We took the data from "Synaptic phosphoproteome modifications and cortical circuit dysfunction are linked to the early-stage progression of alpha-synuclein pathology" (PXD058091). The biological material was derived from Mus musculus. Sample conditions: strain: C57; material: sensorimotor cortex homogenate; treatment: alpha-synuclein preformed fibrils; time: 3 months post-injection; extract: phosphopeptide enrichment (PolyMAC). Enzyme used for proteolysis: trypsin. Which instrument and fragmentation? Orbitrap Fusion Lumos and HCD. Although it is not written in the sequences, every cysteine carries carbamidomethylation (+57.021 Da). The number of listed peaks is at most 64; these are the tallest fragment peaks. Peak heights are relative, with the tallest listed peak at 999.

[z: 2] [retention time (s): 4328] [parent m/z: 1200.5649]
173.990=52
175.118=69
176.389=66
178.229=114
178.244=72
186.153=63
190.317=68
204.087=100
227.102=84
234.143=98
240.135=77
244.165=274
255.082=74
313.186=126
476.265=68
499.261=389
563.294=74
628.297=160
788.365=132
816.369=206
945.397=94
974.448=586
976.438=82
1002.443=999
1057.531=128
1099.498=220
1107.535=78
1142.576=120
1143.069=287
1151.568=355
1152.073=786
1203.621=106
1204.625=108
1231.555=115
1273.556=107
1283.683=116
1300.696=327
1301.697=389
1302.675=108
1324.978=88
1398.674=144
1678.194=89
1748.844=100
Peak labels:
- 244.17: y2+
- 313.19: y3-H3PO4+
- 499.26: b4+
- 628.30: b5+
- 788.37: a7+
- 816.37: b7+
- 974.45: a8+
- 1002.44: b8+
- 1099.50: b9+
- 1151.57: parent-H3PO4++
- 1152.07: parent-H3PO4++ iso1
- 1300.70: y12-H3PO4+
- 1301.70: y12-H3PO4+ iso1
- 1398.67: y12+
ID: RQVDEGMWPPPNNLLNQS[+79.9663]PK
Match probability: 90%
Lower-ranked matches: none close
Mods: phosphorylation on S18
Elemental formula: C101H159N30O34PS
Monoisotopic mass: 2399.1093 Da
Matched intensity: 64%
Protein match: SRC kinase signaling inhibitor 1 (Srcin1, Q9QWI6)
Position in protein: 894-913
Taxon: Mus musculus